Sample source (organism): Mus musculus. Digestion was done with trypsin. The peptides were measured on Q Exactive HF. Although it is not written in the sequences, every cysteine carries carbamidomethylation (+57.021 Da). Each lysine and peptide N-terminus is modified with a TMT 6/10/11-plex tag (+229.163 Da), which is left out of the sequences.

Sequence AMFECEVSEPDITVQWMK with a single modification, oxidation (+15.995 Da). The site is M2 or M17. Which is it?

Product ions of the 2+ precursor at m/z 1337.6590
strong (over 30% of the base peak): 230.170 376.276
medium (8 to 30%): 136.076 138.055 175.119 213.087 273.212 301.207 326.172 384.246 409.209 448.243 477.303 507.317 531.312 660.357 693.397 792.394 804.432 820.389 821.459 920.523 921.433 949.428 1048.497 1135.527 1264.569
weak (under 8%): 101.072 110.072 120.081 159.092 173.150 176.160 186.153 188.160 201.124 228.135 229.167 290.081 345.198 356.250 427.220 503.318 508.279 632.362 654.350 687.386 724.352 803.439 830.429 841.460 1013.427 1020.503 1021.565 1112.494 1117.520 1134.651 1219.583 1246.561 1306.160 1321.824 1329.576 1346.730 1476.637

Localization to M2 is in line with y2 at 507.317, y3 at 693.397 and y4 at 821.459; localization to M17 is not. Modified at M2: AM[Oxidation]FECEVSEPDITVQWMK.

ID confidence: almost certain, 99%
Ions assigned: 101.072: immonium Q | 120.081: immonium F | 159.092: immonium W | 230.170: cleaved tag | 273.212: a1 | 301.207: b1 | 326.172: PDI internal | 376.276: y1 | 384.246: b2-64 | 427.220: PDIT internal | 448.243: b2 | 507.317: y2 | 531.312: b3-64 | 654.350: PDITVQ internal | 660.357: b4-64 | 693.397: y3 | 724.352: b4 | 803.439: y4-18 | 804.432: y4-17 | 820.389: b5-64 | 821.459: y4 | 920.523: y5 | 949.428: b6-64 | 1013.427: b6 | 1021.565: y6 | 1048.497: b7-64 | 1112.494: b7 | 1134.651: y7 | 1135.527: b8-64 | 1264.569: b9-64 | 1346.730: y9